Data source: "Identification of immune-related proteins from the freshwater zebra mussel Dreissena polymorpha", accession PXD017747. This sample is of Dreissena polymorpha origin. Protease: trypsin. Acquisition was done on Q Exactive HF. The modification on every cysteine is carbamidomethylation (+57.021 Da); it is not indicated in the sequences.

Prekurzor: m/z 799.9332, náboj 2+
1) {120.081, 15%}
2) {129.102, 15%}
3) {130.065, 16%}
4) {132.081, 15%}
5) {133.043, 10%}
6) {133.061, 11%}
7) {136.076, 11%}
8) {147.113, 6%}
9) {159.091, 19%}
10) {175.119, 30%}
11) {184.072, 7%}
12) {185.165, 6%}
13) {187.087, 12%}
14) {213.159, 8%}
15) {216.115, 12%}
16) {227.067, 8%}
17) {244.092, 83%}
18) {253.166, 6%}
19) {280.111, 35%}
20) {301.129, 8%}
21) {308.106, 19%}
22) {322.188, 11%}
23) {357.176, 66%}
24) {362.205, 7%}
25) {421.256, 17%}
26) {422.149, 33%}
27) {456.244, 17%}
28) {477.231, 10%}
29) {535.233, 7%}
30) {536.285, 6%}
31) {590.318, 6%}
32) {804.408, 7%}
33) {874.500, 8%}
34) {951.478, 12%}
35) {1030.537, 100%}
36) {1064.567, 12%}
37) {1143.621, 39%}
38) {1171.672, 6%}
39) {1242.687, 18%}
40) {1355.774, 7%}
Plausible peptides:
* DQLVIPTIYFYAR (high)
Modified residues: none
Chemical formula: C77H115N17O20
Error: +0.9 ppm
Matched intensity: 55%
Backbone bonds with an ion: 5 of 12
Order not fixed by the main ion series: D1-Q2, P6-A12
Marked peaks: y8 at 1030.537, b2 at 244.092, b3 at 357.176, y9 at 1143.621, y1 at 175.119, y10 at 1242.687, b4 at 456.244, F immonium at 120.081, Y immonium at 136.076, internal-LV at 213.159, b2-NH3 at 227.067, y11 at 1355.774, internal-LV-CO at 185.165
Probably co-isolated: CFNILFDVIDTNK, 2+, precursor 799.90. Ions: y1 at 147.113, b2 at 308.106, y3 at 362.205, b3 at 422.149, y4 at 477.231, b4 at 535.233, y5 at 590.318, y7 at 804.408, y8 at 951.478, y9 at 1064.567